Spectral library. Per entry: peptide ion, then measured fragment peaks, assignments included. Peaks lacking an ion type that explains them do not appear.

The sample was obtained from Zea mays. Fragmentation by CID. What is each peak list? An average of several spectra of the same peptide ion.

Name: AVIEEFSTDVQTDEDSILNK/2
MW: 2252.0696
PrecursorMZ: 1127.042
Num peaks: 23
374.233 621 y3
413.233 323 b4
487.316 237 y4
514.280 216 a5
542.273 706 b5
574.347 322 y5
661.344 228 a6
689.343 999 b6
776.371 521 b7
818.413 239 y7
859.406 274 b8-H2O
877.416 263 b8
933.438 361 y8
985.433 218 y17 2+
992.446 424 b9
1034.487 616 y9
1041.976 244 y18 2+
1091.511 487 b10
1118.021 385 parent-H2O 2+
1162.542 573 y10
1219.570 181 b11
1261.612 242 y11
1376.639 197 y12
Est. probability: 99%